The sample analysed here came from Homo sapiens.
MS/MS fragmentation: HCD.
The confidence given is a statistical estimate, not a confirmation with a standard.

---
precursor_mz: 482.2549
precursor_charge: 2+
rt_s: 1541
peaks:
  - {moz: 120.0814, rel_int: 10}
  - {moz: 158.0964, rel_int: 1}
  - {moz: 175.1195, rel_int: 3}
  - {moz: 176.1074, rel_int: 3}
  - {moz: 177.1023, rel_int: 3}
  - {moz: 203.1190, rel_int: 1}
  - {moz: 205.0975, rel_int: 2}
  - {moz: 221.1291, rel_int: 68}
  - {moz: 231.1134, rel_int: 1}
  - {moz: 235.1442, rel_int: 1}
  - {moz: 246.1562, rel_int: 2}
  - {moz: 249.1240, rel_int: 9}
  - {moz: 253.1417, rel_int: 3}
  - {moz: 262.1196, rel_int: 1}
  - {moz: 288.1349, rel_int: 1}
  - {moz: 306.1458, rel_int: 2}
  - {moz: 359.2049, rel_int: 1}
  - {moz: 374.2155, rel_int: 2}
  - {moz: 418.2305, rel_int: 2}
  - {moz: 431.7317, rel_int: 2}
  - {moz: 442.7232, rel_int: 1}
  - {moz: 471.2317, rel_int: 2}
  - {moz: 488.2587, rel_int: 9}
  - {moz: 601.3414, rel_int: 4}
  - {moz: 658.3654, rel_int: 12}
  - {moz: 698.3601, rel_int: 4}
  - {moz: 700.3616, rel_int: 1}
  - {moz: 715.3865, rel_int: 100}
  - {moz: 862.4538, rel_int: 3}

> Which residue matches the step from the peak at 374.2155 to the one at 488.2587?
The gap equals 114.0432 and corresponds to asparagine (N), which has a residue mass of 114.0429.

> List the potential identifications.
TFGGLNQAR
Probability correct: 99%

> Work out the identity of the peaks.
715.3865 (y7) | 221.1291 (a2) | 658.3654 (y6) | 120.0814 (immonium F) | 249.1240 (b2) | 488.2587 (y4) | 698.3601 (y7-NH3) | 601.3414 (y5) | 862.4538 (y8) | 177.1023 (internal FG-CO) | 175.1195 (y1) | 374.2155 (y3) | 431.7317 (y8^2+) | 246.1562 (y2) | 306.1458 (b3) | 205.0975 (internal FG) | 471.2317 (y4-NH3) | 231.1134 (b2-H2O) | 288.1349 (b3-H2O) | 262.1196 (internal FGG)

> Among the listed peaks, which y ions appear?
y1, y2, y3, y4, y5, y6, y7 and y8.

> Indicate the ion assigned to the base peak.
m/z 715.3865 corresponds to y7, i.e. the last 7 residues (GGLNQAR), charge 1+.

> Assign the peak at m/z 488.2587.
Ion y4 is the peak at m/z 488.2587: the last 4 residues (NQAR), charge 1+.

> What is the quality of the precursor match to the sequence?
Calc. m/z 482.2540, error +1.9 ppm.